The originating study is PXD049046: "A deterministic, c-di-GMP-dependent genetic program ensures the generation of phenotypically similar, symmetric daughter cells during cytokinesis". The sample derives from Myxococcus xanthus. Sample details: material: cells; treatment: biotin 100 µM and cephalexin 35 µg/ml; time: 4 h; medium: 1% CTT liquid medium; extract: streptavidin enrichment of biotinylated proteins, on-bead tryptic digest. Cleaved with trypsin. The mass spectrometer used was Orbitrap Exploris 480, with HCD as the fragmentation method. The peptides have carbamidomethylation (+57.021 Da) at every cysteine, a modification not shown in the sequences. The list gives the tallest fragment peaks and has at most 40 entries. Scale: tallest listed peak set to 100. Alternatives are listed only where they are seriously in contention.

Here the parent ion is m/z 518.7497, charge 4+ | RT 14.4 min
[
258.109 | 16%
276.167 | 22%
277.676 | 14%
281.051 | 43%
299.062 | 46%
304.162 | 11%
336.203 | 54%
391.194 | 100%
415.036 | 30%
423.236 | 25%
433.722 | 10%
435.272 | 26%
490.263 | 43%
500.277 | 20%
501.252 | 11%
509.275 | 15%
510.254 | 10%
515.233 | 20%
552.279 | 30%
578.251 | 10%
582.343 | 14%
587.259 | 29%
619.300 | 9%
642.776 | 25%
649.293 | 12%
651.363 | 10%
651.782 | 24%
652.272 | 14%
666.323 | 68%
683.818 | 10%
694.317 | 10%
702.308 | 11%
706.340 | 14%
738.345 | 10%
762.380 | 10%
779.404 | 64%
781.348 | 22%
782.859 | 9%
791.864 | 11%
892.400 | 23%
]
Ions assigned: 304.162 y2; 391.194 y3; 490.263 y4; 619.300 y5; 706.340 y6; 892.400 y8; 515.233 y9^2+; 587.259 y11^2+; 651.782 y12^2+; 702.308 y13^2+; 336.203 b3; 435.272 b4; 582.343 b5; 683.818 b13^2+; 791.864 b15^2+; 578.251 y11-H2O^2+; 642.776 y12-H2O^2+; 651.363 b6-H2O; 782.859 b15-H2O^2+
Candidate: VVHVFSTEGSHGESEVSER
Certainty: high
Close rivals: n/a
Modified residues: none
Chemical formula: C87H134N26O33
Calculated monoisotopic mass: 2070.9607 Da
Mass error: +4.4 ppm
Bonds covered: 13 of 18
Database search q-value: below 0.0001
Source protein: Peptide chain release factor 3 (prfC, A0AAE6G4P0)
Position in protein: 188-206